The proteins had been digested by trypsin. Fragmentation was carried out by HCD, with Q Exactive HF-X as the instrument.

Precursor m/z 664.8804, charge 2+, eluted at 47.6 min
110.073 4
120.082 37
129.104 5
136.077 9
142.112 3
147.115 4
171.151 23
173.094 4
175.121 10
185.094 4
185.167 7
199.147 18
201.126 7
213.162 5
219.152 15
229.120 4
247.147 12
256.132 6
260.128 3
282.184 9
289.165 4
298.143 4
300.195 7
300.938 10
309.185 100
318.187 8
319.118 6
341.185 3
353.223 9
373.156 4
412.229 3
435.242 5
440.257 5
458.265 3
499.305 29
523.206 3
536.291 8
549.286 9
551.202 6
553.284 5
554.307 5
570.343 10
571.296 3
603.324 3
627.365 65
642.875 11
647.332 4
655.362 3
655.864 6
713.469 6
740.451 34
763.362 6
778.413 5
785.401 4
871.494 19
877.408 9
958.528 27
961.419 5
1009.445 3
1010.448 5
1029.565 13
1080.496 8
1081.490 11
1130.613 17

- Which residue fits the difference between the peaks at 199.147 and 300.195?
  With a residue mass of 101.048, threonine (T) matches the gap of 101.048.

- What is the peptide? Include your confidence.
  VVTASMIGAPGLGR (prob. 0.99)

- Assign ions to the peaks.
  627.37 y7 | 740.45 y8 | 499.31 y5 | 958.53 y10 | 171.15 a2 | 871.49 y9 | 199.15 b2 | 1130.61 y12 | 1029.57 y11 | 175.12 y1 | 570.34 y6 | 353.22 b4-H2O | 282.18 b3-H2O | 201.13 int VT | 300.20 b3 | 440.26 b5-H2O | 173.09 int TA | 260.13 int TAS | 458.27 b5 | 571.30 b6-H2O

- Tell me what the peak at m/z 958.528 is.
  The peak at m/z 958.528 comes from y10, that is, the last 10 residues (SMIGAPGLGR), charge 1+.